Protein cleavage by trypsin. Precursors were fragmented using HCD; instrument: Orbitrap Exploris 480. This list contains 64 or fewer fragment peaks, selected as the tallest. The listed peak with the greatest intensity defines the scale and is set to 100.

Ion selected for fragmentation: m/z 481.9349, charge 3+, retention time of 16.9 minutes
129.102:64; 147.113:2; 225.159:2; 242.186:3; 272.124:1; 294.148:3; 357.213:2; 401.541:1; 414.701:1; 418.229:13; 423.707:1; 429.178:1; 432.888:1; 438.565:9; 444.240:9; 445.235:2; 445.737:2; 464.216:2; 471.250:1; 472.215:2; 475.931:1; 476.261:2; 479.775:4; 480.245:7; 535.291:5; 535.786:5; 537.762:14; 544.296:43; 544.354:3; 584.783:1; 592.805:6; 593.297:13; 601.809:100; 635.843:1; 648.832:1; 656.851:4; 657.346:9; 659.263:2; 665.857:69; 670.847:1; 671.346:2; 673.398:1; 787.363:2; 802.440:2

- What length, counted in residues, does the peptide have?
  11 residues.

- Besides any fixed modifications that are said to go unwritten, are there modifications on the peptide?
  No, nothing to report.

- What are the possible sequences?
  1. LKDEREEQRLK (99%)

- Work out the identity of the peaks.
  601.809 y9^2, 665.857 y10^2, 129.102 y1-18, 544.296 y8^2, 593.297 y9-17^2, 444.240 y10^3, 657.346 y10-17^2, 592.805 b9^2, 535.291 y8-18^2, 535.786 y8-17^2, 656.851 y10-18^2, 479.775 y7^2, 544.354 y4, 242.186 b2, 476.261 p-17^3, 147.113 y1, 225.159 b2-17, 802.440 y6, 357.213 b3, 673.398 y5, 475.931 p-18^3, 401.541 y9^3